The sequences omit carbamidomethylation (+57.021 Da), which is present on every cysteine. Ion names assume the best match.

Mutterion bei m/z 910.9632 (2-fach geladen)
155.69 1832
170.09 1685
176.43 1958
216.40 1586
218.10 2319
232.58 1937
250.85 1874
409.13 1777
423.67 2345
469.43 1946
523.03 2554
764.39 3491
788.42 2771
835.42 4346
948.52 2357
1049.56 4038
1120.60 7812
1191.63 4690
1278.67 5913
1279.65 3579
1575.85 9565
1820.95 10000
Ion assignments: 218.10 a2, 764.39 y8, 788.42 y17 2+, 835.42 y9, 948.52 y10, 1049.56 y11, 1120.60 y12, 1191.63 y13, 1278.67 y14, 1575.85 y17
Putative peptide: NMPSLSAATLASLGGTSSR
Conf.: 0.90
Chemical formula: C74H129N23O28S
Monoisotopic mass: 1819.9098 Da
Mass error: +1.1 ppm
Explained intensity: 59%
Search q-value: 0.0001
Stretches of unproven order: N1-M2, P3-L5, S12-R19

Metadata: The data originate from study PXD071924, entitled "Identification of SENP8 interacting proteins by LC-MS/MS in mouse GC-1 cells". The sample was sourced from Mus musculus. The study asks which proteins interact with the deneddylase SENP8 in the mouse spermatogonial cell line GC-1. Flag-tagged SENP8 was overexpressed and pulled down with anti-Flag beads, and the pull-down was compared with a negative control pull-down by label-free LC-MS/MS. Recorded for this sample: strain: GC-1 spermatogonial cell line; material: cell lysate; genotype: Flag-SENP8 overexpression; extract: anti-Flag immunoprecipitation, in-gel digest. The proteins had been digested by trypsin. The instrument in this experiment was Orbitrap Fusion Lumos. The software merged each recognised isotope cluster into one peak at charge 1.